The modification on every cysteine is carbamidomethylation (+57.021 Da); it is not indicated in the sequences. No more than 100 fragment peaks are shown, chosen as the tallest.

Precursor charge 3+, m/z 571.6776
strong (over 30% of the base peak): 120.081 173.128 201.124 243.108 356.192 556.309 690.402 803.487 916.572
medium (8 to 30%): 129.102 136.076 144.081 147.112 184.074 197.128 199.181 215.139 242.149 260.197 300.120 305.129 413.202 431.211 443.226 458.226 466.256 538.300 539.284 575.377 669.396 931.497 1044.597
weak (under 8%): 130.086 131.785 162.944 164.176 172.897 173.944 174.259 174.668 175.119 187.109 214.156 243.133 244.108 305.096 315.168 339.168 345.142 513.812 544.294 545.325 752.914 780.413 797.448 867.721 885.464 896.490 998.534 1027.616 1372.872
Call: SINQLLQIIDTTLLK
Posterior probability: 99%
PTMs: none; Formula: C77H137N19O24; Monoisotopic mass: 1712.0084 Da; Precursor error: +1.5 ppm; Explained intensity: 64%; Backbone bonds with an ion: 11 of 14; Taxon: Psylliodes chrysocephalus; Measured neutral mass: 1712.011 Da; Order not fixed by the main ion series: S1-I2, T11-L13
Ion assignments: y1 at 147.11, y2 at 260.20, y5 at 575.38, y6 at 690.40, y7 at 803.49, y8 at 916.57, b2 at 201.12, b3 at 315.17, b4 at 443.23, b5 at 556.31, b6 at 669.40, b7 at 797.45, y1-H2O at 129.10, y1-NH3 at 130.09, y9-NH3 at 1027.62, y9-H2O²⁺ at 513.81, b5-H2O at 538.30, b5-NH3 at 539.28, a2 at 173.13, internal-TL-H2O at 197.13, internal-QL-CO at 214.16, internal-TL at 215.14, internal-QL at 242.15, internal-NQ at 243.11, internal-INQ at 356.19, internal-IDTT at 431.21

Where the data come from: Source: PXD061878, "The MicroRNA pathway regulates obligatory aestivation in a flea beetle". The biological source of the sample is Psylliodes chrysocephalus. Recorded for this sample: material: whole body, adult females (pool of 4). Enzyme: trypsin. Acquisition: HCD on Q Exactive.